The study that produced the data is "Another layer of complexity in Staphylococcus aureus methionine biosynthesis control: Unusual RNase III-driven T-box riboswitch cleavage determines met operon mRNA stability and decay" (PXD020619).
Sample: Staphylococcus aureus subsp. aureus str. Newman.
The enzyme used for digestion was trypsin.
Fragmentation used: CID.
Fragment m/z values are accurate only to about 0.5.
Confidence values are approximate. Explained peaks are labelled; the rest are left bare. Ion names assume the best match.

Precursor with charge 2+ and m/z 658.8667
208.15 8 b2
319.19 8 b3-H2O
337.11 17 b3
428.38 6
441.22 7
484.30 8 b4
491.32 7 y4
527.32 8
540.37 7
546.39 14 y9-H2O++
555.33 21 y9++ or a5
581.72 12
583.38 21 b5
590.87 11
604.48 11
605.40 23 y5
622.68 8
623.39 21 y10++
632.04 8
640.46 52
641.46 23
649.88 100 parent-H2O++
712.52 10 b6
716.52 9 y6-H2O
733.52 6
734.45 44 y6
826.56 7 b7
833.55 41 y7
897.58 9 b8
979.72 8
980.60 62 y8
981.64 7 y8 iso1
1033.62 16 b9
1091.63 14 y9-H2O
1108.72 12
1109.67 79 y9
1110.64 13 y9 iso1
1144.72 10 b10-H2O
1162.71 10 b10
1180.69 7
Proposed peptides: {"AK[Label:13C(6)15N(2)]EFVENAK[Label:13C(6)15N(2)]EK[Label:13C(6)15N(2)]": "99%"}
Modified residues: a heavy SILAC label on K2, a heavy SILAC label on K9 and a heavy SILAC label on K11; Chemical formula: C39[13C]18H93N9[15N]6O19; Theoretical neutral mass: 1315.7198 Da; Mass error: -0.7 ppm; Backbone bonds with an ion: 10 of 10; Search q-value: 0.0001; Protein: UPF0337 protein SAV0840 (SAV0840, Q99VG5); Position in protein: 40-50; Neutral mass: 1315.719 Da